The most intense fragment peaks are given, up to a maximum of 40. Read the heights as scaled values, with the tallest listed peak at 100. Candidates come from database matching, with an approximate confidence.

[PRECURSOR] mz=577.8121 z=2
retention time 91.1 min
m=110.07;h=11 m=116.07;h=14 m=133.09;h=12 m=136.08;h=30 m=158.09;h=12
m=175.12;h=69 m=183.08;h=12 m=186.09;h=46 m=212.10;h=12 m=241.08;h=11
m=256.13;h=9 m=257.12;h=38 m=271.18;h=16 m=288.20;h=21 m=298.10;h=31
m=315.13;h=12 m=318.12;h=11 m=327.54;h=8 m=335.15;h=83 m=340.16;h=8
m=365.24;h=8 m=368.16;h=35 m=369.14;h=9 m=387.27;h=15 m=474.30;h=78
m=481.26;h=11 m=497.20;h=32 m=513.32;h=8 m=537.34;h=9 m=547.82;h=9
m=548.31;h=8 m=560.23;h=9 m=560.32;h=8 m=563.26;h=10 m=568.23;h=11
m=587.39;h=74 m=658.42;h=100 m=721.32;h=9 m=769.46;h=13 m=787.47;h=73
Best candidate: (pyro)-QAGQEALSVLR 0.99
Matched intensity: 68%
Cleavages seen: 8 of 10
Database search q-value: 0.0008
Residues the ladder does not order: Q1-A2, G3-Q4
Peaks accounted for: {"y1": 175.12, "y2": 288.20, "y3": 387.27, "y4": 474.30, "y5": 587.39, "y6": 658.42, "y7": 787.47, "b2": 183.08, "b4": 368.16, "b5": 497.20, "b6": 568.23, "y1-NH3": 158.09, "y2-NH3": 271.18, "y7-H2O": 769.46, "a3": 212.10, "a4": 340.16, "int(GQ)": 186.09, "int(AGQ)": 257.12, "int(GQE)": 315.13}

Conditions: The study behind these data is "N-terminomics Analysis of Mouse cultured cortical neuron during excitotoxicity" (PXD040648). The origin of the sample is Mus musculus. Conditions of this sample: strain: C57BL/6; material: primary cortical neurons (embryonic, 7 days in vitro); medium: neurobasal medium with B27; extract: N-terminal peptide enrichment (TAILS); fraction: fraction 1. The sample was digested using trypsin. Fragmentation: HCD; instrument: LTQ Orbitrap.